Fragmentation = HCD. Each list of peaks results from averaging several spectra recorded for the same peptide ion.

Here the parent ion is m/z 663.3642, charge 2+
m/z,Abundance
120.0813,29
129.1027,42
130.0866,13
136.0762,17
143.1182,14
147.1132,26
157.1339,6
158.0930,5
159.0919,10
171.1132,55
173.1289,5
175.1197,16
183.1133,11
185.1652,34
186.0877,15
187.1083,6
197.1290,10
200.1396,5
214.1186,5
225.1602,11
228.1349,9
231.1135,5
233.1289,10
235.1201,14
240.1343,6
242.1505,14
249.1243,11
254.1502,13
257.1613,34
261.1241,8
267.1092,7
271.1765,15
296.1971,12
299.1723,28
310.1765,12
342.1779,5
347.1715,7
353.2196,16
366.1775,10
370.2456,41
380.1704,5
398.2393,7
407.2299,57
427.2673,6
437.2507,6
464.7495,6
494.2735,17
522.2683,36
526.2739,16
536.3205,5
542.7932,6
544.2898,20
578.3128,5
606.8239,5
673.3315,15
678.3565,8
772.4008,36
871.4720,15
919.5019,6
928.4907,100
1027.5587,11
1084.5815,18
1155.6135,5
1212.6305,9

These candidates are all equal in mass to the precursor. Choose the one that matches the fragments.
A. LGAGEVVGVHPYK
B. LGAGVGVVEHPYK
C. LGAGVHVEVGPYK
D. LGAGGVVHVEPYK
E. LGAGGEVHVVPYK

Answer: B

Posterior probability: 99%
What each peak is:
- 129.1027: y1-H2O
- 130.0866: y1-NH3
- 136.0762: imm. Y
- 143.1182: a2
- 147.1132: y1
- 171.1132: b2
- 186.0877: int(GAG)
- 214.1186: int(GVG)
- 228.1349: int(AGV)
- 233.1289: int(PY-CO)
- 235.1201: int(HP)
- 242.1505: b3
- 261.1241: int(PY)
- 267.1092: int(EH)
- 271.1765: a4
- 299.1723: b4
- 310.1765: y2
- 366.1775: int(VEH)
- 370.2456: a5
- 398.2393: b5
- 407.2299: y3
- 437.2507: b6-H2O
- 464.7495: y8++
- 526.2739: y4-H2O
- 536.3205: b7-H2O
- 542.7932: y10++
- 544.2898: y4
- 578.3128: y11++
- 606.8239: y12++
- 673.3315: y5
- 772.4008: y6
- 871.4720: y7
- 919.5019: b10
- 928.4907: y8
- 1027.5587: y9
- 1084.5815: y10
- 1155.6135: y11
- 1212.6305: y12